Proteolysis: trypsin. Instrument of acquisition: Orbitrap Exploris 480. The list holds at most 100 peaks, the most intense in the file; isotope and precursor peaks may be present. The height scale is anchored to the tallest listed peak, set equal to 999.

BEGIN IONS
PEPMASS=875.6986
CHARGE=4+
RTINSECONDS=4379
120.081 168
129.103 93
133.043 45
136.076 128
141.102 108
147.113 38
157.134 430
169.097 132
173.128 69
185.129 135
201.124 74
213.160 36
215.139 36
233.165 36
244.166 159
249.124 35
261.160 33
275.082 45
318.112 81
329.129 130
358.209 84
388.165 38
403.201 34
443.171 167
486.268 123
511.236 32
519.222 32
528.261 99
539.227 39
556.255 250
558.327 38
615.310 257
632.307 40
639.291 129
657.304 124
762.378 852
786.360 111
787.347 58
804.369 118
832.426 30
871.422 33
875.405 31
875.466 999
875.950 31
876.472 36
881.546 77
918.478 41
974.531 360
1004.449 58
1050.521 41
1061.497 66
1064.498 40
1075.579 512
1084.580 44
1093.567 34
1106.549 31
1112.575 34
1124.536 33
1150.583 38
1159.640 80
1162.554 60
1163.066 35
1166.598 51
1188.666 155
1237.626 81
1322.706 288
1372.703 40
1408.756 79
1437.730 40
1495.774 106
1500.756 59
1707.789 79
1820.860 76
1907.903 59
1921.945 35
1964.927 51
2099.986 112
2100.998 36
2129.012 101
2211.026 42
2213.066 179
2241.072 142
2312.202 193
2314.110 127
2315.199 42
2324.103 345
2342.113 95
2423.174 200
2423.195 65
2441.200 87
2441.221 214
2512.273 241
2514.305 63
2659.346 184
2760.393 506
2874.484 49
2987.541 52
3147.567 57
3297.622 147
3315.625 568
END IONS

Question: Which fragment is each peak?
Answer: 120.081 is immonium F | 129.103 is y1-H2O | 133.043 is immonium C(cam) | 136.076 is immonium Y | 141.102 is int. PA-CO | 147.113 is y1 | 157.134 is a2 | 169.097 is int. PA | 173.128 is int. LS-CO | 185.129 is b2 | 201.124 is int. LS | 213.160 is int. VL | 215.139 is int. IT | 233.165 is int. LF-CO | 244.166 is y2 | 249.124 is int. TF | 261.160 is int. LF | 275.082 is int. C(cam)N | 329.129 is int. PAC(cam) | 358.209 is y3 | 388.165 is int. C(cam)NI | 443.171 is int. PAC(cam)N | 486.268 is y4 | 519.222 is int. FEQN | 556.255 is int. PAC(cam)NI | 615.310 is y5 | 657.304 is int. PAC(cam)NIT | 762.378 is y6 | 974.531 is y8 | 1075.579 is y9 | 1084.580 is y19++ | 1188.666 is y10 | 1408.756 is y12 | 1495.774 is y13 | 2312.202 is y21 | 2441.221 is y22 | 2512.273 is y23 | 2659.346 is y24 | 2760.393 is y25 | 2987.541 is y27 | 3147.567 is y28 | 3297.622 is y30-H2O | 3315.625 is y30

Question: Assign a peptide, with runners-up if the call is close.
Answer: ALPAC(cam)NITFAEGSGMKDKLSGYLTVLFEQNPK
Reliability: near certain

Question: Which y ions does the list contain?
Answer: y1, y2, y3, y4, y5, y6, y8, y9, y10, y12, y13, y19, y21, y22, y23, y24, y25, y27, y28 and y30.

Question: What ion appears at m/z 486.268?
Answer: Peak at m/z 486.268, assigned y4: the last 4 residues (QNPK), charge 1+.

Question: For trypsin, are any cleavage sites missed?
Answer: 2; cleavage was missed after K16 and K18.